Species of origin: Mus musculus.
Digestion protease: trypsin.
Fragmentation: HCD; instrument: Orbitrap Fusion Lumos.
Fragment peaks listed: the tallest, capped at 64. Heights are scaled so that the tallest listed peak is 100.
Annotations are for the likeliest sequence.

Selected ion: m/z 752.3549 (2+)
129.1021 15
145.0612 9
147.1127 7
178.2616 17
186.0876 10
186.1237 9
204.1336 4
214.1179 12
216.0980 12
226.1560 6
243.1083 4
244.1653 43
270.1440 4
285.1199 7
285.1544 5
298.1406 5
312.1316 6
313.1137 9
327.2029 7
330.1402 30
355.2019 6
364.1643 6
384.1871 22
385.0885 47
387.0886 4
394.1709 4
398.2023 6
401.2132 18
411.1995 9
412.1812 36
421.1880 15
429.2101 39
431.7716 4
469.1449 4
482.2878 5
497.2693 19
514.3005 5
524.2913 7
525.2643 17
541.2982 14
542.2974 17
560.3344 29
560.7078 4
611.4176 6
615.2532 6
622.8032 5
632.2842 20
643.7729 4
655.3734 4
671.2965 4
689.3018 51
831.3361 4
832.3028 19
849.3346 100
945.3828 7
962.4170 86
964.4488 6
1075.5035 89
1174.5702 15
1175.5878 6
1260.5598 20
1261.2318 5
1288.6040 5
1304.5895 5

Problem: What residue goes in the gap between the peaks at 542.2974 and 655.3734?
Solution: Observed 113.0760, residue mass 113.0841, matched to leucine or isoleucine (L/I).

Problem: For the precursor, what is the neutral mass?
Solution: Evaluating 2 × (m/z − 1.00728) gives 1502.695 Da.

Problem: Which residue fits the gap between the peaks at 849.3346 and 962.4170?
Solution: The step is 113.0824; leucine or isoleucine (L/I) has residue mass 113.0841 and matches it.

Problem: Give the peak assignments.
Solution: y1 +K at 147.1127; y2 +G at 204.1336; y3 +C[Carbamidomethyl] at 364.1643; y4 +G at 421.1880; y6 +PN at 632.2842; y7 +G at 689.3018; y8 +C[Carbamidomethyl] at 849.3346; y9 +I at 962.4170; y10 +L at 1075.5035; y11 +V at 1174.5702; y12 +N at 1288.6040; b2 +SG at 145.0612; b3 +A at 216.0980; b4 +N at 330.1402; b5 +V at 429.2101; b6 +L at 542.2974; b7 +I at 655.3734; y1-H2O at 129.1021; y2-H2O at 186.1237; y6-NH3 at 615.2532; y8-NH3 at 832.3028; y9-NH3 at 945.3828; b4-H2O at 312.1316; b4-NH3 at 313.1137; b5-H2O at 411.1995; b5-NH3 at 412.1812; b6-NH3 at 525.2643; a5 at 401.2132; a6 at 514.3005; internal AN at 186.0876; internal NV at 214.1179; internal GAN at 243.1083; internal ANV at 285.1544; internal NVL at 327.2029

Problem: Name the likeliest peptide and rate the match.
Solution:
#1 SGANVLIC[Carbamidomethyl]GPNGC[Carbamidomethyl]GK (confidence 99%)

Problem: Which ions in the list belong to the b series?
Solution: b2, b3, b4, b5, b6 and b7.

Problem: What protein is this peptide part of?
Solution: ATP-binding cassette sub-family D member 3 (Abcd3, P55096), residues 465 to 479.

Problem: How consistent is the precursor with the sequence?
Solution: Computed m/z 752.3558, giving -1.2 ppm error.

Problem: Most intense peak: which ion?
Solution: The peak at m/z 849.3346 is y8: the last 8 residues (CGPNGCGK), charge 1+.